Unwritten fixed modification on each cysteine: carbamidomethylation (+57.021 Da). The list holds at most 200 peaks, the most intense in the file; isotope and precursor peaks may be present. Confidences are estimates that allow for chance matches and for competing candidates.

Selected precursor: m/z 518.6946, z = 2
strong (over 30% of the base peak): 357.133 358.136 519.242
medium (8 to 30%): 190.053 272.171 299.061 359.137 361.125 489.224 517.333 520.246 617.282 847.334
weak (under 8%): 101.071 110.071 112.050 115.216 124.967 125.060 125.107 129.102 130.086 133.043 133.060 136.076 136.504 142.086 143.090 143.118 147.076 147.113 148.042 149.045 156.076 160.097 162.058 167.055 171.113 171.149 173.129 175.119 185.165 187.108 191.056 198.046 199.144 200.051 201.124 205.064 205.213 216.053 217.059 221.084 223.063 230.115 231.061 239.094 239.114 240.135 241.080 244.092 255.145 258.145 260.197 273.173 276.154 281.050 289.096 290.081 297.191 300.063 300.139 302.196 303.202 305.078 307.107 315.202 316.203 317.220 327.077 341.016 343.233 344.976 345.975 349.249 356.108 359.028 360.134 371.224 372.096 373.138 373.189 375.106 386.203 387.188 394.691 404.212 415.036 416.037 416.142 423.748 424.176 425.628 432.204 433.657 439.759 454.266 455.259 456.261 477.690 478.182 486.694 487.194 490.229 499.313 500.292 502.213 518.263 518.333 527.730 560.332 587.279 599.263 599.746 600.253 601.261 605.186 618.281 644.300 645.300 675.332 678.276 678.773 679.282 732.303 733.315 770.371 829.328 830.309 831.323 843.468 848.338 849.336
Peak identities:
b1: 190.053
y7: 847.334
y2: 272.171
y4: 489.224
y5: 617.282
y7 isotope: 848.338
y6: 732.303
y5-NH3: 600.253
y1: 175.119
a1: 162.058
b1 isotope: 191.056
y2-NH3: 255.145
y5 isotope: 618.281
C(cam) immonium: 133.043
b3-CH4SO: 356.108
y7 2nd isotope: 849.336
precursor-CH4SO++: 486.694
y3: 432.204
y4 isotope: 490.229
precursor-CH4SO++ isotope: 487.194
b2: 305.078
b5: 605.186
y2 isotope: 273.173
y7-H2O: 829.328
Q immonium: 101.071
y5-NH3 isotope: 601.261
b2-CH4SO: 241.080
y7-NH3: 830.309
internal DDQG: 416.142
y7++: 424.176
Best candidate: (ac)-M(ox)DDQGCPR, confident
Modifications: acetylation on the N-terminus and oxidation on M1
Explained intensity: 19%
Backbone bonds with an ion: 7 of 7

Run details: The material is from Homo sapiens. Kinases were enriched with multidrug inhibitor beads from human samples and analysed on a 2 m monolithic silica-C18 column to discover kinase peptides. The runs were used to build a reference spectral library for kinase detection by parallel reaction monitoring. Enzyme used for proteolysis: trypsin. Fragmentation by HCD.